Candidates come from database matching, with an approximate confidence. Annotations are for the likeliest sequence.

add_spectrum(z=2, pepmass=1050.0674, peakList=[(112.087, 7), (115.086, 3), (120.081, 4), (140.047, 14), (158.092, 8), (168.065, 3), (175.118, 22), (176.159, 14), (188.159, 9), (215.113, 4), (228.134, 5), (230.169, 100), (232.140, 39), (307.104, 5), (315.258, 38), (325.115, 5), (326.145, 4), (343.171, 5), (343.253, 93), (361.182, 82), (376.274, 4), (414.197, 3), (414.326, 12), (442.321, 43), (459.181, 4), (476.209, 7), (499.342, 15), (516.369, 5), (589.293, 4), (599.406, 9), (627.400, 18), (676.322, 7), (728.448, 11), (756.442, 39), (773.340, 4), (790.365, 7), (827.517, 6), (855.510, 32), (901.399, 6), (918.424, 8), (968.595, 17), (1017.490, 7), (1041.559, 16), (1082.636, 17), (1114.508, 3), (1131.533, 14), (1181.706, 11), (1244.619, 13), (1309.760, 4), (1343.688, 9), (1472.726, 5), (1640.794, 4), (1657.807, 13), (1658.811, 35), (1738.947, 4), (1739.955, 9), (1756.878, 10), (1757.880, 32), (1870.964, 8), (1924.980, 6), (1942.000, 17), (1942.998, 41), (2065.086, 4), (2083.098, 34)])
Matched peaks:
y1+ +R: 175.118
y2+ +G: 232.140
y3+ +E: 361.182
y4+ +D: 476.209
y5+ +L: 589.293
y6+ +S: 676.322
y7+ +N: 790.365
y8+ +Q: 918.424
y9+ +V: 1017.490
y10+ +N: 1131.533
y11+ +L: 1244.619
y12+ +V: 1343.688
y13+ +E: 1472.726
y15+ +GQ: 1657.807
y16+ +V: 1756.878
b1+ +[TMT6plex]-L: 343.253
b2+ +V: 442.321
b3+ +G: 499.342
b4+ +Q: 627.400
b5+ +E: 756.442
b6+ +V: 855.510
b7+ +L: 968.595
b8+ +N: 1082.636
b9+ +V: 1181.706
b10+ +Q: 1309.760
b14+: 1738.947
y1-NH3+: 158.092
y2-NH3+: 215.113
y3-H2O+: 343.171
y4-NH3+: 459.181
y7-NH3+: 773.340
y8-NH3+: 901.399
y10-NH3+: 1114.508
y15-NH3+: 1640.794
a1+: 315.258
a2+: 414.326
a4+: 599.406
a5+: 728.448
a6+: 827.517
parent-NH3++: 1041.559
LN internal: 228.134
VGQE internal: 414.197
immonium R-NH3: 112.087
whole tag: 230.169
Match: [TMT6plex]-LVGQEVLNVQNSLDEGR 99%
Mods: a TMT 6/10/11-plex tag on the N-terminus
Monoisotopic mass: 2098.1221 Da
Precursor error: -0.9 ppm
Explained intensity: 75%
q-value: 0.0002
Protein match: Heparanase (NEMVEDRAFT_v1g242049, A7S0R9)
Species: Nematostella vectensis
Stretches of unproven order: none

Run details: The sample is from Nematostella vectensis. Experimental condition: material: decellularized mesoglea (extracellular matrix). The peptides result from digestion with trypsin. The instrument used was Q Exactive.